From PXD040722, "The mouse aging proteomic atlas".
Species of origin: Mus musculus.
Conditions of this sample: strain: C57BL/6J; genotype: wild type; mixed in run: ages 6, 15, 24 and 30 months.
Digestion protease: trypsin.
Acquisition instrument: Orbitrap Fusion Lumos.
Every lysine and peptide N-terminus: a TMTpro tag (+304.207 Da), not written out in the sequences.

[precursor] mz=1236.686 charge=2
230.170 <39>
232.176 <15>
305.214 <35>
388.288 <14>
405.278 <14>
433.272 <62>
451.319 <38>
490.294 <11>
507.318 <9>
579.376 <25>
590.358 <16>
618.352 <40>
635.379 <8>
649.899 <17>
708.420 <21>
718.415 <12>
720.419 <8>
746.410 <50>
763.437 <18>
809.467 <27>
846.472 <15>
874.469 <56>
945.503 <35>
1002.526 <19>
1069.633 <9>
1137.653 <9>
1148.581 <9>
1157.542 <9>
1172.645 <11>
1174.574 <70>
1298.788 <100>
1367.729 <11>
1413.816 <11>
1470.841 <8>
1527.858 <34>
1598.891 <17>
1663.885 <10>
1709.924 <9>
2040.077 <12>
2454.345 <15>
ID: QGQQQAGGDGKTEQK
Conf.: firm
Other contenders: none close
Modifications: only the fixed ones | Cleavages seen: 13 of 14 | Source protein: Heterogeneous nuclear ribonucleoprotein U (Hnrnpu, Q8VEK3) | Location: 200-214 | Taxon: Mus musculus | Measured neutral mass: 2471.357 Da | Stretches of unproven order: G10-K11
Fragment matches:
* 305.214 = intact tag
* 405.278 = a1
* 433.272 = b1
* 451.319 = y1
* 490.294 = b2
* 579.376 = y2
* 590.358 = a3
* 618.352 = b3
* 708.420 = y3
* 718.415 = a4
* 720.419 = internal GKTE
* 746.410 = b4
* 809.467 = y4
* 846.472 = a5
* 874.469 = b5
* 945.503 = b6
* 1002.526 = b7
* 1157.542 = b9-NH3
* 1174.574 = b9
* 1298.788 = y6
* 1413.816 = y7
* 1470.841 = y8
* 1527.858 = y9
* 1598.891 = y10
* 1663.885 = b11
* 1709.924 = y11-NH3
* 2040.077 = y14